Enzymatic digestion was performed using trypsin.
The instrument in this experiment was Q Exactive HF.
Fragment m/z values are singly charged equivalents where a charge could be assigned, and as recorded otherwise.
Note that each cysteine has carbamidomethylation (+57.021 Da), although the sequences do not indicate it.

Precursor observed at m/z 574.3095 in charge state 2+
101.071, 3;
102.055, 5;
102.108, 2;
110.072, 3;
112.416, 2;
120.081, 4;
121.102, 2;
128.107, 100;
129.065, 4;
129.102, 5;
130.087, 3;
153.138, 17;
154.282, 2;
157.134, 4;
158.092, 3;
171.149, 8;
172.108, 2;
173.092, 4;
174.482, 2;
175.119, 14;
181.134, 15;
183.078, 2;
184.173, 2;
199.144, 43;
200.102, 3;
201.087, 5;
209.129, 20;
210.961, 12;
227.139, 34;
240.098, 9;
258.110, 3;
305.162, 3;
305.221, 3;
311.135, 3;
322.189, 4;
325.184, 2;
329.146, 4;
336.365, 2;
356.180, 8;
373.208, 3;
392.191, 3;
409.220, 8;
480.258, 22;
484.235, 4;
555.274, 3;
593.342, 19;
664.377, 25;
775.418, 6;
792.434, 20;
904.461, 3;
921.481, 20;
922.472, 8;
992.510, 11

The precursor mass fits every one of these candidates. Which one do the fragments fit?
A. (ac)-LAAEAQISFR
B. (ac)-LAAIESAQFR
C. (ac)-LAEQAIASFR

Select C ((ac)-LAEQAIASFR).

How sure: 0.85
Explained peaks:
| m/z | ion |
|---|---|
| 175.119 | y1 |
| 322.189 | y2 |
| 409.220 | y3 |
| 480.258 | y4 |
| 593.342 | y5 |
| 664.377 | y6 |
| 792.434 | y7 |
| 921.481 | y8 |
| 992.510 | y9 |
| 227.139 | b2 |
| 356.180 | b3 |
| 484.235 | b4 |
| 555.274 | b5 |
| 158.092 | y1-NH3 |
| 305.162 | y2-NH3 |
| 392.191 | y3-NH3 |
| 775.418 | y7-NH3 |
| 904.461 | y8-NH3 |
| 209.129 | b2-H2O |
| 128.107 | a1 |
| 199.144 | a2 |
| 172.108 | QA-CO internal |
| 173.092 | AE-CO internal |
| 183.078 | AE-H2O internal |
| 200.102 | QA internal |
| 201.087 | AE internal |
| 240.098 | EQ-H2O internal |
| 258.110 | EQ internal |
| 311.135 | AEQ-H2O internal |
| 329.146 | AEQ internal |
| 101.071 | Imm-Q |
| 102.055 | Imm-E |
| 120.081 | Imm-F |